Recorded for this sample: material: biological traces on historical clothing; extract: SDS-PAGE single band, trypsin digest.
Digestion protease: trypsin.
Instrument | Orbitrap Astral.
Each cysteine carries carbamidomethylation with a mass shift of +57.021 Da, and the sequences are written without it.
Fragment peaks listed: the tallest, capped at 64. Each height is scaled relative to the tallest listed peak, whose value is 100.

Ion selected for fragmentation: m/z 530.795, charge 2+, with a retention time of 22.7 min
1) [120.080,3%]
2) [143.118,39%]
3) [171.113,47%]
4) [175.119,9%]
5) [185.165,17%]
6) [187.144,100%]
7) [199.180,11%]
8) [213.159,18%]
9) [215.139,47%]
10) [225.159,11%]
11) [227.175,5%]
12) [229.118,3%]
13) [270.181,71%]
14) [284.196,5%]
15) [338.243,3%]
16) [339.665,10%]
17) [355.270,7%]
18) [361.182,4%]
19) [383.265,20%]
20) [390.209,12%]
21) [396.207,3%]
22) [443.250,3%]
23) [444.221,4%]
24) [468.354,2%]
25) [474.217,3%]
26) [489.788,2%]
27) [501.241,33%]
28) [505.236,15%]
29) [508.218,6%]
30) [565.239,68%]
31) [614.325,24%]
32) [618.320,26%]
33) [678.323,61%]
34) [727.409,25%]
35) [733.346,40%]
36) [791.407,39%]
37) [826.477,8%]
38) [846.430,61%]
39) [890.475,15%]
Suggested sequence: GIVLIGM(+15.99)GER, probability 99%
Modified residues: oxidation on M7
Formula: C45H81N13O14S
Theoretical neutral mass: 1059.5747 Da
Intensity explained: 62%
Backbone bonds with an ion: 7 of 9
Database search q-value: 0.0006
Precursor neutral mass: 1059.575 Da
Order not shown by the fragments: G1-I2, G8-E9
Peak assignments:
1) [120.080,3%] (?)
2) [143.118,39%] (a2)
3) [171.113,47%] (b2)
4) [175.119,9%] (y1)
5) [185.165,17%] (internal-IV-CO)
6) [187.144,100%] (?)
7) [199.180,11%] (internal-LI-CO)
8) [213.159,18%] (internal-IV)
9) [215.139,47%] (?)
10) [225.159,11%] (?)
11) [227.175,5%] (internal-LI)
12) [229.118,3%] (?)
13) [270.181,71%] (b3)
14) [284.196,5%] (internal-LIG)
15) [338.243,3%] (?)
16) [339.665,10%] (y6++)
17) [355.270,7%] (a4)
18) [361.182,4%] (y3)
19) [383.265,20%] (b4)
20) [390.209,12%] (?)
21) [396.207,3%] (y7++)
22) [443.250,3%] (?)
23) [444.221,4%] (y4-CH4SO)
24) [468.354,2%] (?)
25) [474.217,3%] (?)
26) [489.788,2%] (?)
27) [501.241,33%] (y5-CH4SO)
28) [505.236,15%] (?)
29) [508.218,6%] (y4)
30) [565.239,68%] (y5)
31) [614.325,24%] (y6-CH4SO)
32) [618.320,26%] (?)
33) [678.323,61%] (y6)
34) [727.409,25%] (y7-CH4SO)
35) [733.346,40%] (?)
36) [791.407,39%] (y7)
37) [826.477,8%] (y8-CH4SO)
38) [846.430,61%] (?)
39) [890.475,15%] (y8)
Looks chimeric with: TLLDIDNTR (2+, m/z 530.79): b2 215.139, y3 390.209, b4 443.250, y4 505.236, y5 618.320, y6 733.346, y7 846.430